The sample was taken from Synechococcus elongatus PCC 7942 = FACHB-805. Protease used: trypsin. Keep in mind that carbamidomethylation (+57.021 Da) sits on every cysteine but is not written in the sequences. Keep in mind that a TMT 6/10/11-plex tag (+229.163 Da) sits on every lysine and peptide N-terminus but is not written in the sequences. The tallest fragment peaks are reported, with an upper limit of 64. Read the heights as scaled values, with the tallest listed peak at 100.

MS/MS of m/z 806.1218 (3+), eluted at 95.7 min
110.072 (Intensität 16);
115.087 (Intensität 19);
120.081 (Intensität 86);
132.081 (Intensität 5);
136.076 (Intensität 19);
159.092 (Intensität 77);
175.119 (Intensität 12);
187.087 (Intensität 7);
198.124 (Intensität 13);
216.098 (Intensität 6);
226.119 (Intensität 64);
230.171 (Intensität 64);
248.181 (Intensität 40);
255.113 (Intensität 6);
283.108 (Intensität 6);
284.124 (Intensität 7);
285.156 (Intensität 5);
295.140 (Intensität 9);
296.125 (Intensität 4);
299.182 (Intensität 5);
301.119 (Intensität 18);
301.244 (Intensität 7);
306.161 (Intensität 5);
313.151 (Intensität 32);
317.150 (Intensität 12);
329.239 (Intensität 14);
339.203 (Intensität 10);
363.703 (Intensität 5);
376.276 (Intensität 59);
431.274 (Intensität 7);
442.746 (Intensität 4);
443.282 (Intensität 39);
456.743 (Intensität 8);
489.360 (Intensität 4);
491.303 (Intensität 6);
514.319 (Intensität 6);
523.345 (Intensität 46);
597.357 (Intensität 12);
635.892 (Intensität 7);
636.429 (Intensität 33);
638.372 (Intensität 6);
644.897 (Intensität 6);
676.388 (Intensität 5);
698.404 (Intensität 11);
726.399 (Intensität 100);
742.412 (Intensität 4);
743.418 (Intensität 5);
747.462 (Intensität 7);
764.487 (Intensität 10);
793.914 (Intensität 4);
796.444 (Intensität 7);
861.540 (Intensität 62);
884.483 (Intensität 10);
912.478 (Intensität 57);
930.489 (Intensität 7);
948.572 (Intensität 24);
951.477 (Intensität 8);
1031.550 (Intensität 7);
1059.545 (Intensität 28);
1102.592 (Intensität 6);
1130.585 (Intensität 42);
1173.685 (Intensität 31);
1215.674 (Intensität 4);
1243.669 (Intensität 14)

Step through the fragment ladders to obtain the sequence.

Charge 3+ and m/z 806.1218 put the neutral mass of the precursor at 2415.344 Da.

y series, reading in from the C-terminus, initial value water plus a proton (19.018):
y1 376.276: +357.258 = K(+229.16)
y2 523.345: +147.069 = F
y3 636.429: +113.084 = L/I
y4 764.487: +128.058 = Q
y5 861.540: +97.053 = P
y6 948.572: +87.032 = S
y8 1173.685: +225.113 = a gap (could be P + Q, in either order)
Subtract the last y ion from the whole peptide (MH+): 1242.67 = a gap, left open

The b series is read from the N-terminus and starts from a proton (1.007):
b1 329.239: +328.232 = V with the terminal +229.16
b2 443.282: +114.043 = N
b4 597.357: +154.075 = a gap (could be G + P, in either order)
b5 726.399: +129.042 = E
b6 912.478: +186.079 = W
b7 1059.545: +147.067 = F
b8 1130.585: +71.040 = A
b9 1243.669: +113.084 = L/I

What the steps support is VN<154.075>EWFAL<225.113>SPQLFK; they leave the rest open. L stands for leucine or isoleucine, which have the same mass.

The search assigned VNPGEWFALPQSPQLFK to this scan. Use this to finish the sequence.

154.075 = PG (calculated 154.074)
225.113 = PQ (calculated 225.111)
The peptide's calculated mass is 2415.336 Da.

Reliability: almost certain, 99%
Identified fragments: {"b5": 726.399, "imm(F)": 120.081, "imm(W)": 159.092, "PQ internal": 226.119, "tag ion": 230.171, "y5": 861.540, "y1": 376.276, "b6": 912.478, "y2": 523.345, "b8": 1130.585, "b2": 443.282, "y3": 636.429, "PQS internal": 313.151, "y8": 1173.685, "b7": 1059.545, "y6": 948.572, "b9": 1243.669, "b1": 329.239, "PQ-CO internal": 198.124, "b4": 597.357, "a5": 698.404, "a6": 884.483, "y4": 764.487, "LPQ internal": 339.203, "PQS-H2O internal": 295.140, "y4-NH3": 747.462, "PGE internal": 284.124, "a1": 301.244, "y5^2+": 431.274, "a7": 1031.550, "QS internal": 216.098, "a8": 1102.592, "a9": 1215.674}